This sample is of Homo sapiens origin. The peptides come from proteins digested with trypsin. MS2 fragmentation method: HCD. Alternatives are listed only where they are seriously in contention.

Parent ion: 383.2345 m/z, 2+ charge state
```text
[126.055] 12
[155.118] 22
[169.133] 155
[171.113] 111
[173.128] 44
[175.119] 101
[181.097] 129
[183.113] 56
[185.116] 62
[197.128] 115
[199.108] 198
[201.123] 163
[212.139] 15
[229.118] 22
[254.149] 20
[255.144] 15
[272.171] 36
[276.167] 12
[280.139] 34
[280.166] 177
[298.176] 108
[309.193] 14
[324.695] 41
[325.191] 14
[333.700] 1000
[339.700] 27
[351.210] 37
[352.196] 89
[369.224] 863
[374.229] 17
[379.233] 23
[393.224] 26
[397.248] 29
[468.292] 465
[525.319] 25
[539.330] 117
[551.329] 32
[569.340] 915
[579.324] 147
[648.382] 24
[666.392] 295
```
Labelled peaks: 333.70 [y6^2]; 569.34 [y5]; 369.22 [y3]; 468.29 [y4]; 666.39 [y6]; 199.11 [internal PT]; 280.17 [b3-H2O]; 201.12 [internal TV]; 169.13 [a2]; 181.10 [internal PT-H2O]; 197.13 [b2]; 171.11 [internal PT-CO]; 298.18 [b3]; 175.12 [y1]; 352.20 [y3-NH3]; 183.11 [internal TV-H2O]; 173.13 [internal TV-CO]; 324.70 [y6-H2O^2]; 272.17 [y2]; 551.33 [y5-H2O]; 397.25 [b4]; 648.38 [y6-H2O]; 379.23 [b4-H2O]; 374.23 [parent-H2O^2]; 255.14 [y2-NH3]; 276.17 [y5-H2O^2]
Putative peptide: VPTVPPR, 99%
Mods: none
Calculated monoisotopic mass: 764.4545 Da
Precursor mass error: -0.0 ppm
Share of listed intensity explained: 90%
Bonds covered: 6 of 6
Observed mass: 764.454 Da
Order taken from the database: none